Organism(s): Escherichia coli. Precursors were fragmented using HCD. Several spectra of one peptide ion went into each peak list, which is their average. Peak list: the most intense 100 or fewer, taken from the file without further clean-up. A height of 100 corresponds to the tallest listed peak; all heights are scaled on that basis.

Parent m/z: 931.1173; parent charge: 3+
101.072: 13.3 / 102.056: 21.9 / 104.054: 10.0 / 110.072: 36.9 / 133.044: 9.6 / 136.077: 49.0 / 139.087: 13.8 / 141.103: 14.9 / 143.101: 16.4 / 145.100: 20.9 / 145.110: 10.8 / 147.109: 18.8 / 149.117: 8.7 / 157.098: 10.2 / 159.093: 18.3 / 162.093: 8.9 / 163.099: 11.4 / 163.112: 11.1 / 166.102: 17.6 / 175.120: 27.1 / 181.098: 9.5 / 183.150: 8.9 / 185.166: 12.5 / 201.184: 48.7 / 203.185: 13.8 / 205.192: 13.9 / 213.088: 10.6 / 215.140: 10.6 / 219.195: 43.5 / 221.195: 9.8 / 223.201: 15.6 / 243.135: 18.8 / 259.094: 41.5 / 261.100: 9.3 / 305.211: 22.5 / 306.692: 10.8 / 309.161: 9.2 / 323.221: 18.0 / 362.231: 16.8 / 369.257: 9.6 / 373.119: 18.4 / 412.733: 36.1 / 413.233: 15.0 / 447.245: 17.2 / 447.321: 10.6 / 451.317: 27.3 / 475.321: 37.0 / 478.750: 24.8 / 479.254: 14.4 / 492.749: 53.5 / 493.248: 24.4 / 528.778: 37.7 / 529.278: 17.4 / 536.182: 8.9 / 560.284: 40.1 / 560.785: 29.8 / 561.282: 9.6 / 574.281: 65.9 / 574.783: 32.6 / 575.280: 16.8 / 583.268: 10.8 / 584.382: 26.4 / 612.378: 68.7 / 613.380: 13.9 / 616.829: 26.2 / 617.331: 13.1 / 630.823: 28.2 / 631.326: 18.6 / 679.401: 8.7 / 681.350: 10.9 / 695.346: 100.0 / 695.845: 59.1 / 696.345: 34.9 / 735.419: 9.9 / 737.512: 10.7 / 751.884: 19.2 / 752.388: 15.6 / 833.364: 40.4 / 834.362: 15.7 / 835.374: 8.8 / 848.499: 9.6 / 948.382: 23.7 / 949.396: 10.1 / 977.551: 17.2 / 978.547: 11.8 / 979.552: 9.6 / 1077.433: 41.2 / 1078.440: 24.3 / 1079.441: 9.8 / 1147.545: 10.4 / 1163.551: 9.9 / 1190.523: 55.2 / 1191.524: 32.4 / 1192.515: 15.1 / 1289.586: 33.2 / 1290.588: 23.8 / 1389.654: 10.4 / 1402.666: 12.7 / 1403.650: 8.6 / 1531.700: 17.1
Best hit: [iTRAQ8plex]-GLHPDC[Carbamidomethyl]YIELVIEDSYYNMR
Confidence in the match: very high
Calculated mass: 2790.3300 Da
Protein match: Peptidase T (pepT, P29745)
Residues the ladder does not order: P4-D5, S15-Y16, Y17-M19
Labelled peaks: imm. E (102.056), imm. M (104.054), imm. H (110.072), imm. C(cam) (133.044), imm. Y (136.077), y1 (175.120), internal PD (213.088), internal IE-CO (215.140), internal IE (243.135), intact tag (305.211), b3^2+ (306.692), b1 (362.231), internal PDC[Carbamidomethyl] (373.119), b5^2+ (412.733), b5^2+ iso1 (413.233), a2 (447.321), b2 (475.321), b6^2+ (492.749), b6^2+ iso1 (493.248), internal PDC[Carbamidomethyl]Y (536.182), b7^2+ (574.281), b7^2+ iso1 (574.783), b7^2+ iso2 (575.280), y4 (583.268), a3 (584.382), b3 (612.378), b3 iso1 (613.380), b8^2+ (630.823), b8^2+ iso1 (631.326), b9^2+ (695.346), b9^2+ iso1 (695.845), b9^2+ iso2 (696.345), b10^2+ (751.884), b10^2+ iso1 (752.388), y6 (833.364), y6 iso1 (834.362), y6 iso2 (835.374), y7 (948.382), y7 iso1 (949.396), y8 (1077.433), y8 iso1 (1078.440), y8 iso2 (1079.441), b7 (1147.545), y9 (1190.523), y9 iso1 (1191.524), y9 iso2 (1192.515), y10 (1289.586), y10 iso1 (1290.588), y11 (1402.666), y11 iso1 (1403.650), y12 (1531.700)